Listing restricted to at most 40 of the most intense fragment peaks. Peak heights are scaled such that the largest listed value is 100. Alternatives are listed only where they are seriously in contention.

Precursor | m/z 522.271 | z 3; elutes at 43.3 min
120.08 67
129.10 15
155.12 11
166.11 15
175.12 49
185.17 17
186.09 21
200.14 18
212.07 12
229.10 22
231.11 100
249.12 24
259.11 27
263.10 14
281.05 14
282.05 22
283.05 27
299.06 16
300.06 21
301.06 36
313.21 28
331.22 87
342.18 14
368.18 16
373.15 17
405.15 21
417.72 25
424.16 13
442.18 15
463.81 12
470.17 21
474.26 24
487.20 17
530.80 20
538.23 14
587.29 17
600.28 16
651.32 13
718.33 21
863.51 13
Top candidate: EFNNLLVMGTDRR (0.99)
Modifications: none
Calculated monoisotopic mass: 1563.7828 Da
Bond coverage: 6 of 12
From protein: Liprin-alpha-1 (PPFIA1, Q13136)
Position in protein: 1113-1125
Organism: Homo sapiens
Observed mass: 1563.791 Da
Ions assigned:
331.22,y2+
120.08,immonium F
175.12,y1+
313.21,y2-H2O+
259.11,b2-H2O+
417.72,y7++
474.26,y8++
249.12,a2+
229.10,int. NN
718.33,y6-NH3+
405.15,int. MGTD
530.80,y9++
487.20,b4-H2O+
587.29,y5-NH3+
373.15,b3-H2O+
368.18,y6++
600.28,b5-H2O+
166.11,y2++
342.18,int. NNL

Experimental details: The sample material stems from Homo sapiens. Enzyme used for proteolysis: trypsin. The experiment used HCD for fragmentation.